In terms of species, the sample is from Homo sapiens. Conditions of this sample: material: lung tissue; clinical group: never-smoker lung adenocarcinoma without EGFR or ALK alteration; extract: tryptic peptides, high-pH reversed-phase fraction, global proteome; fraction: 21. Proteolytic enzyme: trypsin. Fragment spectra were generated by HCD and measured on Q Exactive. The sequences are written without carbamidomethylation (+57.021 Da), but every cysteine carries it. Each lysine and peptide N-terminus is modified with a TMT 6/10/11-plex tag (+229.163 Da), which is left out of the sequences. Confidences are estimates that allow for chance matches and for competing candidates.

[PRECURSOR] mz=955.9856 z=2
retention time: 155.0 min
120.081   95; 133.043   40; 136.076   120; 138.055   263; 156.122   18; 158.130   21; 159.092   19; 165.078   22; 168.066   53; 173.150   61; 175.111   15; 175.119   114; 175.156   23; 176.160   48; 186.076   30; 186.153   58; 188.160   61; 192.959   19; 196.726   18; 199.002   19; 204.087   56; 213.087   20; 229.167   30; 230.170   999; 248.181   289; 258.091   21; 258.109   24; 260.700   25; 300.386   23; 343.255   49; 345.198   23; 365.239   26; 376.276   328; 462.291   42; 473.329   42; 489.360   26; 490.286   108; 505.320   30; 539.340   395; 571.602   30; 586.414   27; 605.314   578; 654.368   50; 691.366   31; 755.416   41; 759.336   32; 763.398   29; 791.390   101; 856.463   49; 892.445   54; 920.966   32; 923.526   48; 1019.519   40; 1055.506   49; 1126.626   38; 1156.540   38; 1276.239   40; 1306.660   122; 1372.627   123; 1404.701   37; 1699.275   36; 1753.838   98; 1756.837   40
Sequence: PYDWTYTTDYK
How sure: 99%
Chemical formula: C85[13C]8H129N15[15N]2O26; Error: +3.3 ppm; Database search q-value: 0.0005; Protein: TIP41-like protein (TIPRL, O75663); Residues: 107-117; Organism: Homo sapiens; Precursor neutral mass: 1909.957 Da; Order taken from the database: P1-Y2
Marked peaks:
* 136.076 = imm. Y
* 159.092 = imm. W
* 230.170 = tag ion
* 376.276 = y1
* 462.291 = a2
* 490.286 = b2
* 539.340 = y2
* 605.314 = b3
* 654.368 = y3
* 755.416 = y4
* 763.398 = a4
* 791.390 = b4
* 856.463 = y5
* 892.445 = b5
* 1019.519 = y6
* 1055.506 = b6
* 1156.540 = b7
* 1306.660 = y8
* 1372.627 = b9